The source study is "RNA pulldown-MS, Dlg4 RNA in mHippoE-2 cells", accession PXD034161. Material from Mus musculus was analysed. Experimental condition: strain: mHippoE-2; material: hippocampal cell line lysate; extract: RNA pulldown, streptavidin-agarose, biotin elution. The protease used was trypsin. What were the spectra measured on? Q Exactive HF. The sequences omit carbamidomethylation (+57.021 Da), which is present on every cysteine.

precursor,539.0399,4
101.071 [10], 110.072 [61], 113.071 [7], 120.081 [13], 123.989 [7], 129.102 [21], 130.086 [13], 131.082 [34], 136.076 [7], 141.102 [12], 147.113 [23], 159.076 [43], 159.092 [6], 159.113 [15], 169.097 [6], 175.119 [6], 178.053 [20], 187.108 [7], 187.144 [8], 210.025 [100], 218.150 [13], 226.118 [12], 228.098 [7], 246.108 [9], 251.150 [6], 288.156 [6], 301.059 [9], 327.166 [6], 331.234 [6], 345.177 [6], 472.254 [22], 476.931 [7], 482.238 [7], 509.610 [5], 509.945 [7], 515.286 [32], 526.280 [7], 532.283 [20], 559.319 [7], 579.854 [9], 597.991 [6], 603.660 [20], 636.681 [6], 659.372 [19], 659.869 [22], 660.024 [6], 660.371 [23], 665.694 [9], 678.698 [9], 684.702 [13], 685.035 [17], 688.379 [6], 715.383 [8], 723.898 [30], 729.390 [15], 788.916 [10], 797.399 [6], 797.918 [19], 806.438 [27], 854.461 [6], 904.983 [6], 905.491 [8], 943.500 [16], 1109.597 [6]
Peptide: TGSVTLHTQTAIHFAEQLAK
Match confidence: confident, 99%
Elemental formula: C95H153N27O30
Mass error: +1.3 ppm
Backbone bonds with an ion: 13 of 19
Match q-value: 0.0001
Source protein: RNA 3'-terminal phosphate cyclase (RtcA, Q9D7H3)
Residues: 314-333
Measured neutral mass: 2152.130 Da
Fragment matches: 147.113 = y(1) | 218.150 = y(2) | 331.234 = y(3) | 659.372 = y(6) | 806.438 = y(7) | 943.500 = y(8) | 472.254 = y(8)^2+ | 729.390 = y(13)^2+ | 797.918 = y(14)^2+ | 532.283 = y(14)^3+ | 854.461 = y(15)^2+ | 904.983 = y(16)^2+ | 603.660 = y(16)^3+ | 636.681 = y(17)^3+ | 665.694 = y(18)^3+ | 684.702 = y(19)^3+ | 159.076 = b(2) | 246.108 = b(3) | 345.177 = b(4) | 129.102 = y(1)-H2O | 130.086 = y(1)-NH3 | 788.916 = y(14)-H2O^2+ | 228.098 = b(3)-H2O | 327.166 = b(4)-H2O | 131.082 = a(2) | 159.113 = SV-CO internal | 169.097 = SV-H2O internal | 187.108 = SV internal | 251.150 = LH internal | 288.156 = SVT internal | 101.071 = imm(Q) | 110.072 = imm(H) | 120.081 = imm(F) | 685.035 = y(19)^3+ isotope | 905.491 = y(16)^2+ isotope